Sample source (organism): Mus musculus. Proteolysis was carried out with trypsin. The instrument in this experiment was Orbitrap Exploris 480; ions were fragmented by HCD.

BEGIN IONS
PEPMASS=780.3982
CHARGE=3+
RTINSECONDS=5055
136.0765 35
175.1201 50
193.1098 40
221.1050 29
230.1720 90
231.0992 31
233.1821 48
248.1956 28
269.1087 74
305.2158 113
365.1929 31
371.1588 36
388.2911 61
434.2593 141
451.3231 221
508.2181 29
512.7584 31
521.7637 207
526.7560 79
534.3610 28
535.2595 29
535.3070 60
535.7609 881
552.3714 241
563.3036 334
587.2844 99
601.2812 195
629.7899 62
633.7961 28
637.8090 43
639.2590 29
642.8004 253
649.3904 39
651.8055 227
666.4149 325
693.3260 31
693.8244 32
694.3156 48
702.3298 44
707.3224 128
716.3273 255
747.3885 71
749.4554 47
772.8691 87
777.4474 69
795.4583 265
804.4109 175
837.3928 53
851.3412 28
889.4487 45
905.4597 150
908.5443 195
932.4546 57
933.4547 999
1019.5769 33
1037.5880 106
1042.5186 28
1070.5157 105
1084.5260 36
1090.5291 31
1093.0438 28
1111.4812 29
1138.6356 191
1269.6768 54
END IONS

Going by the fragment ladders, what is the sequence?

The precursor's neutral mass is 2338.173 Da, given m/z 780.3982 and charge 3+.

y ladder, read from the C-terminal end, beginning with water plus a proton (19.018):
y1 451.3231: +432.3053 = K(+304.21)
y2 552.3714: +101.0483 = T
y3 666.4149: +114.0435 = N
y4 795.4583: +129.0434 = E
y5 908.5443: +113.0860 = L/I
y6 1037.5880: +129.0437 = E
y7 1138.6356: +101.0476 = T
y8 1269.6768: +131.0412 = M
The whole peptide (MH+) lies 1069.50 above the last y ion, matching an unread stretch

b series, read from the N-terminus, starting from a proton (1.007):
b1 434.2593: +433.2520 = E with the terminal +304.21
b2 563.3036: +129.0443 = E
b4 747.3885: +184.0849 = perhaps P + S (order unknown)
b5 804.4109: +57.0224 = G
b6 933.4547: +129.0438 = E
b7 1070.5157: +137.0610 = H

Reading, N- to C-terminus: (+304.21)-EE(184.0849 Da)GEHMTELENTK(+304.21) (unresolved stretches are given as masses). L stands for leucine or isoleucine, which have the same mass.

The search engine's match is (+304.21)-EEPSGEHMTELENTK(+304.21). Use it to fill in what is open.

- PS: calculated 184.085, observed 184.0849
The whole peptide comes to 2338.161 Da, against 2338.173 measured.

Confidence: 99%
Ions assigned: 231.0992 = internal-TE; 269.1087 = internal-HM; 305.2158 = tag ion; 371.1588 = internal-EPSG; 434.2593 = b1; 451.3231 = y1; 508.2181 = internal-PSGEH; 526.7560 = b7-H2O++; 534.3610 = y2-H2O; 535.3070 = a2; 535.7609 = b7++; 552.3714 = y2; 563.3036 = b2; 601.2812 = b8++; 639.2590 = internal-PSGEHM; 642.8004 = b9-H2O++; 649.3904 = y3-NH3; 651.8055 = b9++; 666.4149 = y3; 707.3224 = b10-H2O++; 716.3273 = b10++; 747.3885 = b4; 772.8691 = b11++; 777.4474 = y4-H2O; 795.4583 = y4; 804.4109 = b5; 837.3928 = b12++; 905.4597 = a6; 908.5443 = y5; 933.4547 = b6; 1019.5769 = y6-H2O; 1037.5880 = y6; 1042.5186 = a7; 1070.5157 = b7; 1138.6356 = y7; 1269.6768 = y8